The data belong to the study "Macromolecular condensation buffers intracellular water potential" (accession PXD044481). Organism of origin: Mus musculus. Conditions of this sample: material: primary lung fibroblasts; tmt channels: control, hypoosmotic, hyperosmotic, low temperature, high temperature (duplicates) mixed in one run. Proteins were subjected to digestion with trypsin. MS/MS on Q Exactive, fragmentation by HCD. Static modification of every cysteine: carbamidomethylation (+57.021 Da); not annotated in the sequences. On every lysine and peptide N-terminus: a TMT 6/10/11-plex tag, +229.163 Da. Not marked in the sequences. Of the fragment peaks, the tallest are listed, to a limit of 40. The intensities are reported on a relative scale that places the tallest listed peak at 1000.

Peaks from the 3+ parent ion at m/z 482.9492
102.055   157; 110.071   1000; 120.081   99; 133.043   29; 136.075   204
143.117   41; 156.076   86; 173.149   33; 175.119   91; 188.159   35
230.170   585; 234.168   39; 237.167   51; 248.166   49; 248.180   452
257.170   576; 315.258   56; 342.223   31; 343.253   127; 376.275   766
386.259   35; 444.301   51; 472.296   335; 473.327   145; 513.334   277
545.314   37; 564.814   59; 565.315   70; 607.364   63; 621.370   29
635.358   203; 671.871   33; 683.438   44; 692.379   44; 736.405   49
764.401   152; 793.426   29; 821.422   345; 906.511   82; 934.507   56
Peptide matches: {"LEYEGLHK": "very strong"}
Mods: only the fixed ones; Chemical formula: C61[13C]8H109N13[15N]2O18; Calculated mass: 1445.8284 Da; Intensity explained: 78%; Bonds covered: 7 of 7; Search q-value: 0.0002; From protein: E3 ubiquitin-protein ligase MYCBP2 (Mycbp2, Q7TPH6); Residues: 4580-4587
Assigned peaks:
102.055   157 = imm(E); 110.071   1000 = imm(H); 120.081   99 = unknown; 133.043   29 = unknown; 136.075   204 = imm(Y)
143.117   41 = unknown; 156.076   86 = unknown; 173.149   33 = unknown; 175.119   91 = unknown; 188.159   35 = unknown
230.170   585 = tag ion; 234.168   39 = unknown; 237.167   51 = unknown; 248.166   49 = unknown; 248.180   452 = unknown
257.170   576 = y2++; 315.258   56 = a1+; 342.223   31 = y4++; 343.253   127 = b1+; 376.275   766 = y1+
386.259   35 = unknown; 444.301   51 = a2+; 472.296   335 = b2+; 473.327   145 = unknown; 513.334   277 = y2+
545.314   37 = unknown; 564.814   59 = unknown; 565.315   70 = unknown; 607.364   63 = a3+; 621.370   29 = unknown
635.358   203 = b3+; 671.871   33 = unknown; 683.438   44 = y4+; 692.379   44 = unknown; 736.405   49 = a4+
764.401   152 = b4+; 793.426   29 = a5+; 821.422   345 = b5+; 906.511   82 = a6+; 934.507   56 = b6+